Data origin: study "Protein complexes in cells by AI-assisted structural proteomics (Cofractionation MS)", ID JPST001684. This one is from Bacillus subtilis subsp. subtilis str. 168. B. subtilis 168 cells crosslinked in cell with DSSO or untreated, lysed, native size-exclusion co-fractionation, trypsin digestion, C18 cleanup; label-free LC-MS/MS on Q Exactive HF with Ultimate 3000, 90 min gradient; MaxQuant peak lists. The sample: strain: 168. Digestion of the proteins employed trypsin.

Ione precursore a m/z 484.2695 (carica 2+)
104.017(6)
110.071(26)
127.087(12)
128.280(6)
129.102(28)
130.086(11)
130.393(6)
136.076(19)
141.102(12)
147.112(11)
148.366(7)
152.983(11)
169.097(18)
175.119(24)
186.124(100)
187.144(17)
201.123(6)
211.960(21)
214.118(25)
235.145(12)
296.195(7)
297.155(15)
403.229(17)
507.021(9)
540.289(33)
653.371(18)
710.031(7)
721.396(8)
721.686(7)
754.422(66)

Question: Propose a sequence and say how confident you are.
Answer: NVTIHVER
Certainty: 0.99

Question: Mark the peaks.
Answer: 175.12 y1; 403.23 y3; 540.29 y4; 653.37 y5; 754.42 y6; 214.12 b2; 297.16 b3-18; 186.12 a2; 201.12 VT internal; 110.07 immonium H

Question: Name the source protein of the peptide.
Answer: Pantothenate synthetase (panC, P52998), residues 104 to 111.

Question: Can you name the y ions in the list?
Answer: y1, y3, y4, y5 and y6.

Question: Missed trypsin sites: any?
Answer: Count: 0.

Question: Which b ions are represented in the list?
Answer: b2.